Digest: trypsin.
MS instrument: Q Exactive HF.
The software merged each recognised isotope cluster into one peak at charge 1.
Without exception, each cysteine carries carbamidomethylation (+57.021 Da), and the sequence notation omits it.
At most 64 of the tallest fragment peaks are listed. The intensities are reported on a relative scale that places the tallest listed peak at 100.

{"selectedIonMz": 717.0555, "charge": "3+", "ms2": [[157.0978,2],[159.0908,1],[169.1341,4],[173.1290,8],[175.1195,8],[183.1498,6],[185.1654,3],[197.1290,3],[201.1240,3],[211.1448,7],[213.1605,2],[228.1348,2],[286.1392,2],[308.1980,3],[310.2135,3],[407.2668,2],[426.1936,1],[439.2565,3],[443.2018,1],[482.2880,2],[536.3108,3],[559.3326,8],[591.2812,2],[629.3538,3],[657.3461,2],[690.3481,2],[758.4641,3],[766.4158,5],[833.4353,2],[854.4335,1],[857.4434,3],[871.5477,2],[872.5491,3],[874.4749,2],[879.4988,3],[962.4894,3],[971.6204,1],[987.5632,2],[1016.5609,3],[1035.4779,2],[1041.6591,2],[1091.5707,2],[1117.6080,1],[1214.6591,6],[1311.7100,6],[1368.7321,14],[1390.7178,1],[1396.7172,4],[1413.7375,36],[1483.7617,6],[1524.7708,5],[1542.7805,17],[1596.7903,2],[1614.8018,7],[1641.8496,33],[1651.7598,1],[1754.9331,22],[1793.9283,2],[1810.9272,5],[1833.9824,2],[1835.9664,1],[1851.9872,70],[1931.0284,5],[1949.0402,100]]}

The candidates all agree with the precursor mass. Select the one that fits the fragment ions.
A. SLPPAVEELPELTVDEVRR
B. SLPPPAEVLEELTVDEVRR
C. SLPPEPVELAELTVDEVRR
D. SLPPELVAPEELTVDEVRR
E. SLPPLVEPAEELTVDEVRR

Choice E, SLPPLVEPAEELTVDEVRR.

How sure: 99%
Fragment matches:
mz,ion
175.1195,y1
559.3326,y4
874.4749,y7
987.5632,y8
1413.7375,y12
1542.7805,y13
1641.8496,y14
1754.9331,y15
1851.9872,y16
1949.0402,y17
201.1240,b2
857.4434,y7-NH3
1396.7172,y12-NH3
1524.7708,y13-H2O
1833.9824,y16-H2O
1931.0284,y17-H2O
173.1290,a2
183.1498,int LP-CO
185.1654,int LV-CO
211.1448,int LP
213.1605,int LV
308.1980,int LPP
310.2135,int PLV
407.2668,int PPLV
439.2565,int PLVE
536.3108,int PPLVE